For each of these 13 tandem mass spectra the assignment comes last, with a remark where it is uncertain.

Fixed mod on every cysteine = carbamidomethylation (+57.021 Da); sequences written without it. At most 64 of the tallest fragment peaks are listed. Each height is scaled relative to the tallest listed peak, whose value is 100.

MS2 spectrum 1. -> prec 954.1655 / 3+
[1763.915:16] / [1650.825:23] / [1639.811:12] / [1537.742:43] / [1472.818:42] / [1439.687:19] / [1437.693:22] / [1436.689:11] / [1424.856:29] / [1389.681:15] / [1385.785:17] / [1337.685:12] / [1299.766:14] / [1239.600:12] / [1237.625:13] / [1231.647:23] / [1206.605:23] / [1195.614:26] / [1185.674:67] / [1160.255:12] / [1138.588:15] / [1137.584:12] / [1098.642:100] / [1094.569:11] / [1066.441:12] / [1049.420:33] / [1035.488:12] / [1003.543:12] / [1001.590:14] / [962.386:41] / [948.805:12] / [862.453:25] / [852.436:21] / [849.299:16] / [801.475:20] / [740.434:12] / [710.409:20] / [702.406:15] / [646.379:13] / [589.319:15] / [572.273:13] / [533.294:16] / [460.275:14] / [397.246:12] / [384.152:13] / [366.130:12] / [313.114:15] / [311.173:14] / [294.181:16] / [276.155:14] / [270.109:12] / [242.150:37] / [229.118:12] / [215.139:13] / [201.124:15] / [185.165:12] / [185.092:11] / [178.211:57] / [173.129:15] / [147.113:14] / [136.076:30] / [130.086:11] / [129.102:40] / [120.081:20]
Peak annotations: -
Candidates: unassigned

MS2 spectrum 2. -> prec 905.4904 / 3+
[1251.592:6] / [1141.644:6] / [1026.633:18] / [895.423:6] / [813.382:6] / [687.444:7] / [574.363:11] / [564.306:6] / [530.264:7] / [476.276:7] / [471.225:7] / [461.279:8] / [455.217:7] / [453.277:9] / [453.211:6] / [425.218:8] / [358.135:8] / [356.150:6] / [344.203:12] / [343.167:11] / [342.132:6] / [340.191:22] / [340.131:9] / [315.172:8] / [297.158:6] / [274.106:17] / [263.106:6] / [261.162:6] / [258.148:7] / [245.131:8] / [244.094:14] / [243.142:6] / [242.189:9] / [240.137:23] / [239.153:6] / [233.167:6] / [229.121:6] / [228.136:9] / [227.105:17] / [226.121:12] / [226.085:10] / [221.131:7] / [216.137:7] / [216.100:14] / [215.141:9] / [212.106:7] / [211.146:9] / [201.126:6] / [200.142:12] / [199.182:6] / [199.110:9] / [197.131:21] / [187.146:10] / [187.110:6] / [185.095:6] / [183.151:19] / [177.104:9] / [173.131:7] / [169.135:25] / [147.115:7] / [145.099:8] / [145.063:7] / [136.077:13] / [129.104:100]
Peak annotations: -
Candidates: unassigned

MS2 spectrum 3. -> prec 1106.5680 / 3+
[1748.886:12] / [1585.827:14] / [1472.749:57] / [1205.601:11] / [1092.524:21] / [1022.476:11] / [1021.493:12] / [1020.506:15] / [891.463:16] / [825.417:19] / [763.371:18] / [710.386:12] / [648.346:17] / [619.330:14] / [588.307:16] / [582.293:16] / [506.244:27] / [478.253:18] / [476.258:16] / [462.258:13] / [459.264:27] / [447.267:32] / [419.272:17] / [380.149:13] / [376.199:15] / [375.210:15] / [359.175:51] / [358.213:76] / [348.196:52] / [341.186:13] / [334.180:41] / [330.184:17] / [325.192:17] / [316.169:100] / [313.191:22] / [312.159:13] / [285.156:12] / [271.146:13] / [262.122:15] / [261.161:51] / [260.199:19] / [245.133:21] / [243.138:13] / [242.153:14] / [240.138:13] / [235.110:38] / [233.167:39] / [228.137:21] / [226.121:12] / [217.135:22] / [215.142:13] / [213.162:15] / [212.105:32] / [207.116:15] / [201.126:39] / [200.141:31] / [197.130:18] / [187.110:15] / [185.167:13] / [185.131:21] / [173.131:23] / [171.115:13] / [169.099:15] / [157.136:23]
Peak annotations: -
Candidates: no peptide assigned

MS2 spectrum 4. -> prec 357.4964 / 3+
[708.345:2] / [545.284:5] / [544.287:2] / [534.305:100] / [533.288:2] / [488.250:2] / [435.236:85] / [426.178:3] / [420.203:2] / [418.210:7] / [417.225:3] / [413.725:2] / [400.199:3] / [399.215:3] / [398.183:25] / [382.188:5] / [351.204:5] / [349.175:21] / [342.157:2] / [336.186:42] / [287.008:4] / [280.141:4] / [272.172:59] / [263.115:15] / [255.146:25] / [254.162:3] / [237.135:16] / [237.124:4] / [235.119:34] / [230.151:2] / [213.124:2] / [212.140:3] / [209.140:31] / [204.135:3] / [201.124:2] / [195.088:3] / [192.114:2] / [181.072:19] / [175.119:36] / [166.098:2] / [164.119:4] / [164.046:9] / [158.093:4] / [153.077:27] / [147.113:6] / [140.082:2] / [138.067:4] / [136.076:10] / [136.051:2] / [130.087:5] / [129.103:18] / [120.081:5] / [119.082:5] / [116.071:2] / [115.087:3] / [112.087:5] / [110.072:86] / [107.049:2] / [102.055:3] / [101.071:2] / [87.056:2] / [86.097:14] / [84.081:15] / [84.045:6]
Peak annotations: 84.08: Imm-K-NH3; 110.07: Imm-H; 120.08: Imm-F; 129.10: y(1)-H2O; 130.09: y(1)-NH3; 136.08: Imm-Y; 147.11: y(1); 204.14: y(2); 351.20: y(3); 545.28: y(5); 708.35: y(6)
Candidates: {"TCTYGHFGK": 0.99}

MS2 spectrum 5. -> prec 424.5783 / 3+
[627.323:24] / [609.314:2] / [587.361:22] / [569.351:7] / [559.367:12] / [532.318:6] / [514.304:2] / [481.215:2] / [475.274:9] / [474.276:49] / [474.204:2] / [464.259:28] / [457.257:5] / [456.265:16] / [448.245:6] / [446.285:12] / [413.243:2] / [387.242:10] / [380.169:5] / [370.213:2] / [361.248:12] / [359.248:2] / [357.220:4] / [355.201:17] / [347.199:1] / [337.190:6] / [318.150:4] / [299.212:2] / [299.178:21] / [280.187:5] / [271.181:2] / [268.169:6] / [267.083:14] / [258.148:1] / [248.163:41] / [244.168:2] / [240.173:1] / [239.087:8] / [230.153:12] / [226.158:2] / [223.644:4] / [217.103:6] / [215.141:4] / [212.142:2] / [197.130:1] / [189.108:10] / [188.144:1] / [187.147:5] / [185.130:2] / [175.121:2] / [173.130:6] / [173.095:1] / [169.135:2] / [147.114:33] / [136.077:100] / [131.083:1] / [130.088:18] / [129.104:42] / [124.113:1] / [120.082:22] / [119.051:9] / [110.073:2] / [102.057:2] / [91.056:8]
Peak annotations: 129.10: y(1)-H2O; 130.09: y(1)-NH3; 147.11: y(1); 173.10: a(2); 230.15: y(2)-H2O; 248.16: y(2); 361.25: y(3); 413.24: b(4)
Candidates: {"[Acetyl]-GTVIDVQRITK": 0.99}

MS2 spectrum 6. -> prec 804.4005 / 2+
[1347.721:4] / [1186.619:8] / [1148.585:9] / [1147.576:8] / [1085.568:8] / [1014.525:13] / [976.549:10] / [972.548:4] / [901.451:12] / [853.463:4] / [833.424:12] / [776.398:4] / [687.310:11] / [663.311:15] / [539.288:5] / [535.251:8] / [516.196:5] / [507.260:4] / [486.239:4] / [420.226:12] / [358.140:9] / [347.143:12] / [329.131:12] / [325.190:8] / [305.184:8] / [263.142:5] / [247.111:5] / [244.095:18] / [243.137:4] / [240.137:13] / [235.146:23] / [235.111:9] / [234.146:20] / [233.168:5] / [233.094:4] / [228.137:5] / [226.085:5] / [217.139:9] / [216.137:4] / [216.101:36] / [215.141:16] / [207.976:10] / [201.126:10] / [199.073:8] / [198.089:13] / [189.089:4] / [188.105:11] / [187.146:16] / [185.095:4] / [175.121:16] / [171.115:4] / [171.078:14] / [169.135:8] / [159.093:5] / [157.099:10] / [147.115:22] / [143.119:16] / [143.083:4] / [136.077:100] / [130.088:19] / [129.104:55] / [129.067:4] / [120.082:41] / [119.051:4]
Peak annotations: 129.10: y(1)-H2O; 130.09: y(1)-NH3; 147.12: y(1); 159.09: Imm-W; 188.11: a(2); 198.09: b(2)-H2O; 199.07: b(2)-NH3; 216.10: b(2); 216.14: y(2)-H2O; 228.14: int. GGI; 234.15: y(2); 244.10: int. GAD; 329.13: b(3)-H2O; 347.14: b(3); 420.23: y(3); 535.25: y(4); 663.31: y(6); 776.40: y(7); 833.42: y(8); 1147.58: y(12); 1148.59: y(12) iso1
Candidates: {"NTMISGGIGIGADWSK isolated at M+1": 0.90}

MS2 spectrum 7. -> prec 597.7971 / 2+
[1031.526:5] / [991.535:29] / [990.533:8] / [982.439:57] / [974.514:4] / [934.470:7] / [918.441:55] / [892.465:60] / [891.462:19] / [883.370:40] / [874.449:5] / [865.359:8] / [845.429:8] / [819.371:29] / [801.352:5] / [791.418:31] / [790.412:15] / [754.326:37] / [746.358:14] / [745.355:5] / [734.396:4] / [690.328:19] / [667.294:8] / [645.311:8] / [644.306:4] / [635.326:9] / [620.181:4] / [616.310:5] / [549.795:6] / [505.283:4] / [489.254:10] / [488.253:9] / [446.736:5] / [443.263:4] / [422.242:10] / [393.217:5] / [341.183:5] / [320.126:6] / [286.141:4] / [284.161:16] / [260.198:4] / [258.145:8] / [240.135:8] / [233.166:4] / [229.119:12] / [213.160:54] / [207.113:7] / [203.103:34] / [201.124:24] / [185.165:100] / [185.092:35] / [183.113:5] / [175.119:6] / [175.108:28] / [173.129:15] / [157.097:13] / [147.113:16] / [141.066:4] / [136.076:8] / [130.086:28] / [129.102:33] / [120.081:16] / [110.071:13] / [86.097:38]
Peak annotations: 86.10: Imm-L/I; 129.10: y(1)-H2O; 130.09: y(1)-NH3; 147.11: y(1); 185.17: a(2); 213.16: b(2); 393.22: y(3); 443.26: y(4)-CH4SO; 489.25: y(4)-H2O; 667.29: y(5); 690.33: y(6)-CH4SO; 754.33: y(6); 819.37: y(7)-CH4SO; 865.36: y(7)-H2O; 883.37: y(7); 918.44: y(8)-CH4SO; 982.44: y(8); 1031.53: y(9)-CH4SO
Candidates: {"VIVESCNM[Oxidation]VK": 0.99}

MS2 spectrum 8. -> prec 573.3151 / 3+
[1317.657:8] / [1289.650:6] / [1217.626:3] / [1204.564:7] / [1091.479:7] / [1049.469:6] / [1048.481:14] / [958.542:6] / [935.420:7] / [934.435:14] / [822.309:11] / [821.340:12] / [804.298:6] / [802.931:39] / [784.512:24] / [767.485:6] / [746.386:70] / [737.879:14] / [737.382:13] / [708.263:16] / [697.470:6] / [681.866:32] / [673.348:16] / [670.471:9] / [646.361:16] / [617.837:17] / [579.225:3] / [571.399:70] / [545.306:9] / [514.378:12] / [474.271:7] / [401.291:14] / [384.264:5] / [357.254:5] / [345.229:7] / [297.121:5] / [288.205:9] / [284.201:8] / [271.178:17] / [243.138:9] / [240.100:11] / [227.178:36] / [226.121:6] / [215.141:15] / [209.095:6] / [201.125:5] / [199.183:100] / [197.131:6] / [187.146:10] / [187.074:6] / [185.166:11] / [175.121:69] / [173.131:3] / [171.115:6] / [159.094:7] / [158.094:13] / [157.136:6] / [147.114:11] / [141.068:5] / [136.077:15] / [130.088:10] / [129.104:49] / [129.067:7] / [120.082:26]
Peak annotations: -
Candidates: not identified

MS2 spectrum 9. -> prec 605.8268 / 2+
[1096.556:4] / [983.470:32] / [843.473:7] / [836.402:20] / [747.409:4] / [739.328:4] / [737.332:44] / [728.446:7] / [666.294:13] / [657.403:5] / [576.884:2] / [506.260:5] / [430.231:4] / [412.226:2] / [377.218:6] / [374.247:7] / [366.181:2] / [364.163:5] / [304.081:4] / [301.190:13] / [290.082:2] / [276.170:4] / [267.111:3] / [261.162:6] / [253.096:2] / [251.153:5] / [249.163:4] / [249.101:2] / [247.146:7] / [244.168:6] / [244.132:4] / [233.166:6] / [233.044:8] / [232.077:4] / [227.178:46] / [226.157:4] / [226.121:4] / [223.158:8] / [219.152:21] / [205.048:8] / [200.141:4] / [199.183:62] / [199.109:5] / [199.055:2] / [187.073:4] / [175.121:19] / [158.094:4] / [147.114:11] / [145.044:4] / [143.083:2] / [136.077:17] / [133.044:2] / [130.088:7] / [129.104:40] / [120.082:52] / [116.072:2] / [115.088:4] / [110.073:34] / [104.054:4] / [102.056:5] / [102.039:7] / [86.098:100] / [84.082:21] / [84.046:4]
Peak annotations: 84.05: Imm-E-H2O; 86.10: Imm-L/I; 102.06: Imm-E; 120.08: Imm-F; 133.04: Imm-C(cam); 158.09: y(1)-NH3; 175.12: y(1); 199.18: a(2); 219.15: int. FV-CO; 227.18: b(2); 232.08: int. AC; 233.17: int. LF-CO; 247.15: int. FV; 261.16: int. LF; 276.17: y(2); 290.08: int. CE; 374.25: b(3); 377.22: y(3); 506.26: y(4); 666.29: y(5); 737.33: y(6); 836.40: y(7); 983.47: y(8); 1096.56: y(9)
Candidates: {"ILFVACETTR isolated at M+1": 0.99}

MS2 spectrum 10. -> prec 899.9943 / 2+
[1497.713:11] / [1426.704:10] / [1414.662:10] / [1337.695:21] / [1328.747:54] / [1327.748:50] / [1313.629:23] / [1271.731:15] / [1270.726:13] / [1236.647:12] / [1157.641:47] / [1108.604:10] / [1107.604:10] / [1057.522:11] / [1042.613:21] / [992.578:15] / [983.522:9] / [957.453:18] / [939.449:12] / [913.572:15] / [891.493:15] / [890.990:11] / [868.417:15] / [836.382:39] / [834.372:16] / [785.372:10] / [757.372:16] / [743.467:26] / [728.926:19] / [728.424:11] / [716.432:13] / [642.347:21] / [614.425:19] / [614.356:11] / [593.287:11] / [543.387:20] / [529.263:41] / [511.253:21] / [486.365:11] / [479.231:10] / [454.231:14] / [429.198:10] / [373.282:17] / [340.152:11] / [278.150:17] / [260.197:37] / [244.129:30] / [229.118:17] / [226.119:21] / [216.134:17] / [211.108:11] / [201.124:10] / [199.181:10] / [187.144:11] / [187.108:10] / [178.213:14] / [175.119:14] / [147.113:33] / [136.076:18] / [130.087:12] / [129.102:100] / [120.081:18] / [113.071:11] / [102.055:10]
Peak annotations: -
Candidates: no peptide assigned

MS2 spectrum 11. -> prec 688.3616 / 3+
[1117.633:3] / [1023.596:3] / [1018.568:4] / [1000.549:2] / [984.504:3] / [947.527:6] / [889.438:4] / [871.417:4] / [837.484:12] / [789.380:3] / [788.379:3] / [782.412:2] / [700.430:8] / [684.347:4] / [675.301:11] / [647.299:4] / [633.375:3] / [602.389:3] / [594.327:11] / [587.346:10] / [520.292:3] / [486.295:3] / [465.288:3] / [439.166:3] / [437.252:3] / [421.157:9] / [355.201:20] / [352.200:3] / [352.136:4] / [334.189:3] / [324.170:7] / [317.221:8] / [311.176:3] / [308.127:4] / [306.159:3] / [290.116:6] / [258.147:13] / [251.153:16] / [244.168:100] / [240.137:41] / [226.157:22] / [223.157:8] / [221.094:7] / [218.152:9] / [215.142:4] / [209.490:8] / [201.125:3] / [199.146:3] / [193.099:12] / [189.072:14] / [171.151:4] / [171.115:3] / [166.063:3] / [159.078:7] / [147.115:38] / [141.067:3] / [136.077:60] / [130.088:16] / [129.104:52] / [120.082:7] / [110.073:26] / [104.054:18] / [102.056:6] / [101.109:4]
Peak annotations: -
Candidates: unidentified

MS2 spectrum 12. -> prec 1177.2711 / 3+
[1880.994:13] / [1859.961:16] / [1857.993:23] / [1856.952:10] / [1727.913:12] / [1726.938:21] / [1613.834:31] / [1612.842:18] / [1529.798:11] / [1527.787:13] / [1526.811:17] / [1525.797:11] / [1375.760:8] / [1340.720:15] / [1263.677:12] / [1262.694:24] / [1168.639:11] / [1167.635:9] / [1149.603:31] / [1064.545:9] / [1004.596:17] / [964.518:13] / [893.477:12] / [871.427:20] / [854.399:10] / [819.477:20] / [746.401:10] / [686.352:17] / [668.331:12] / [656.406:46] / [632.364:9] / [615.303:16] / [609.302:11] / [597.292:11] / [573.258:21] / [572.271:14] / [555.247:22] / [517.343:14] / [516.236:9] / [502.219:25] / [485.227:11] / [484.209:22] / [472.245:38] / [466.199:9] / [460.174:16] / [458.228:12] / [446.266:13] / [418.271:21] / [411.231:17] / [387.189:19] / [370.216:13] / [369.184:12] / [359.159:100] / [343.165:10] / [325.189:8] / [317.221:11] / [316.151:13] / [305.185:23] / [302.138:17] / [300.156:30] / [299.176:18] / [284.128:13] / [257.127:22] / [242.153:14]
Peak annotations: -
Candidates: none found

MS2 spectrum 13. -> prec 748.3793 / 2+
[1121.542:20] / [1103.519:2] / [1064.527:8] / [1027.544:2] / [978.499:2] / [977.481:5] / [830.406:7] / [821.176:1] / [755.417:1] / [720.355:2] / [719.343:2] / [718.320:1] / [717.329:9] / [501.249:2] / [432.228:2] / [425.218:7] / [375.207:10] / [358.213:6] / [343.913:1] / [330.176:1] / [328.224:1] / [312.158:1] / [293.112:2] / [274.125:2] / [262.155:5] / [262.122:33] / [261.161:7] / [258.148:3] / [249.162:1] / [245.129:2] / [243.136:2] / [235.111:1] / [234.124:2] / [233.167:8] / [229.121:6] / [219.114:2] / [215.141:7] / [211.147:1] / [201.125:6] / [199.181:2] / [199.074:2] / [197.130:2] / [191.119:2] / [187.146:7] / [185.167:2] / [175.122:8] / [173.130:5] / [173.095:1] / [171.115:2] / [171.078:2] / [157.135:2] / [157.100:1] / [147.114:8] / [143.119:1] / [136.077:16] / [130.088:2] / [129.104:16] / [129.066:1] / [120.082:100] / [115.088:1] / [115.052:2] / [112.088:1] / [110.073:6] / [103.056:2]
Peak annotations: -
Candidates: unidentified

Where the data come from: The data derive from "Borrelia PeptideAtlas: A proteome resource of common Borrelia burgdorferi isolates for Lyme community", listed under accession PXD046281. Taxonomy: Borreliella burgdorferi. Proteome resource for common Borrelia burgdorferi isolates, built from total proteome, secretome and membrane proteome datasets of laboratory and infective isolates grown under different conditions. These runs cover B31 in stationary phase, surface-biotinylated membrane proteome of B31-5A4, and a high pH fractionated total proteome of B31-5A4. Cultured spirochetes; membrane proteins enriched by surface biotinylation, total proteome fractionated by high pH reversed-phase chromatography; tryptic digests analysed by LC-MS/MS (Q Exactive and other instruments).